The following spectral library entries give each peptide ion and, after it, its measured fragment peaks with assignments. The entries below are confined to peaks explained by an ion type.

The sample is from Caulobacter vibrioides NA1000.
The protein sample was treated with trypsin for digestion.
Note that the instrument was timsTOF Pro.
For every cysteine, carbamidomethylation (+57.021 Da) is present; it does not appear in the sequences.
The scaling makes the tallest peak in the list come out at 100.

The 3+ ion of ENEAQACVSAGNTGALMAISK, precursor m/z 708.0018
-----
  418.268	29.5 = y4
  426.156	15.7 = b4-H2O
  444.168	21.5 = b4
  494.269	12.5 = y10-H2O++
  522.780	12.2 = y11-H2O++
  549.307	31.3 = y5
  625.254	71.3 = b6-H2O
  651.847	17.3 = y14-NH3++
  662.393	29.9 = y6
  702.002	20.3 = prec-H2O+++
  733.432	44.6 = y7
  790.443	100.0 = y8
  803.299	53.2 = b7
  873.482	40.8 = y9-H2O
  891.497	71.3 = y9
  902.370	27.9 = b8
  987.530	12.9 = y10-H2O
  989.402	26.7 = b9
  1005.538	45.4 = y10
  1045.547	13.7 = y11-NH3
  1062.564	46.8 = y11
  1220.624	47.4 = y13
  1461.731	35.9 = y15-H2O
-----
Match probability: 0.99

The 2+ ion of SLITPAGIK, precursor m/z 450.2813
-----
  260.196	8.3 = y2
  317.219	7.8 = y3
  327.165	1.8 = int TPAG
  339.204	15.6 = int PAGI
  388.258	8.9 = y4
  397.760	7.5 = y8-H2O++
  485.307	84.8 = y5
  568.342	11.2 = y6-H2O
  586.356	82.0 = y6
  640.367	1.4 = b7
  681.428	15.2 = y7-H2O
  699.439	100.0 = y7
-----
Match probability: 0.99